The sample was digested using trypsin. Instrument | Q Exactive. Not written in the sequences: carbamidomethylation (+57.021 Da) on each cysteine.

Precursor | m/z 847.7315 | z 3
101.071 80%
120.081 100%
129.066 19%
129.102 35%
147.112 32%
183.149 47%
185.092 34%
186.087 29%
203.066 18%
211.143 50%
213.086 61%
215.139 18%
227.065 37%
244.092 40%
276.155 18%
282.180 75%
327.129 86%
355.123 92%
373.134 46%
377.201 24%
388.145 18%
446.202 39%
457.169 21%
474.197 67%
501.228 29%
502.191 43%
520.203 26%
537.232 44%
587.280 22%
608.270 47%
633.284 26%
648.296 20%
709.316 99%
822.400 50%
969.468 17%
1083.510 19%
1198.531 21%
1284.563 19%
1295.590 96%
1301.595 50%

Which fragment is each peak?
y1 at 147.112 | y2 at 276.155 | y3 at 377.201 | y4 at 537.232 | y5 at 608.270 | y6 at 709.316 | y7 at 822.400 | y8 at 969.468 | y9 at 1083.510 | y10 at 1198.531 | y11 at 1295.590 | y11^2 at 648.296 | b3 at 373.134 | b4 at 520.203 | b5 at 633.284 | y1-H2O at 129.102 | b2-H2O at 227.065 | b3-H2O at 355.123 | b4-H2O at 502.191 | internal LP-CO at 183.149 | internal PD-CO at 185.092 | internal GQ at 186.087 | internal SD at 203.066 | internal LP at 211.143 | internal PD at 213.086 | internal IT at 215.139 | internal DQ at 244.092 | internal PDN at 327.129 | internal SDGQ at 388.145 | internal ITAC at 446.202 | internal PDNF at 474.197 | internal PDNFI at 587.280 | immonium Q at 101.071 | immonium F at 120.081

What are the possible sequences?
EDQFLSDGQLLPDNFITACTEK
Reliability: confident, 99%

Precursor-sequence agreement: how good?
The deviation from the calculated m/z of 847.7320 is -0.6 ppm.

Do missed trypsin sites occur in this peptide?
Missed sites: 0.